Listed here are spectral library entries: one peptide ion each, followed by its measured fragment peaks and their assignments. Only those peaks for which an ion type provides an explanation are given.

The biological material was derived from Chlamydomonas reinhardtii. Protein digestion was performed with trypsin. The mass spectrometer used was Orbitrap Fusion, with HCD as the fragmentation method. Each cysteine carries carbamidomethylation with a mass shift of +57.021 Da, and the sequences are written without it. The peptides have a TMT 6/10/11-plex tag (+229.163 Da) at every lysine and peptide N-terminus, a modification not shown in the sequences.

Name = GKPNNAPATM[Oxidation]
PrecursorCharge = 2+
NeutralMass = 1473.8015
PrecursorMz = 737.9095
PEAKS
169.097[0.06] [internal AP]
230.171[0.16] [whole tag]
267.101[0.14] [y2]
270.146[0.06] [internal PAT]
371.192[0.06] [y4-CH4SO]
417.179[0.06] [y4-H2O]
435.190[0.21] [y4]
485.298[0.22] [b5++]
520.817[0.56] [b6++]
569.350[0.09] [b7++]
604.862[0.31] [b8++]
644.455[0.14] [b2]
655.386[0.24] [b9++]
705.911[1.00] [prec-CH4SO++]
729.400[0.15] [prec-NH3++]
969.593[0.21] [b5]
1012.635[0.18] [a6]
1040.625[0.36] [b6]
Posterior probability: 0.99

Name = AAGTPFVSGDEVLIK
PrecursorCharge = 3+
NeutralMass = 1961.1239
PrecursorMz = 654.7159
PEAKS
145.061[0.05] [internal SG]
230.171[0.13] [whole tag]
245.077[0.12] [internal DE]
260.087[0.14] [internal SGD]
302.098[0.07] [internal GDE]
359.158[0.05] [internal VSGD]
376.276[0.86] [y1]
389.131[0.14] [internal SGDE]
489.360[0.99] [y2]
512.303[0.10] [b4-H2O]
530.313[0.63] [b4]
602.444[0.87] [y3]
603.274[0.05] [internal PFVSGD]
701.514[0.23] [y4]
746.441[0.08] [a6]
774.436[1.00] [b6]
830.551[0.09] [y5]
845.507[0.11] [a7]
873.506[0.51] [b7]
960.542[0.13] [b8]
1002.607[0.09] [y7]
1017.562[0.06] [b9]
1089.638[0.12] [y8]
1132.580[0.11] [b10]
1261.632[0.16] [b11]
Posterior probability: 0.99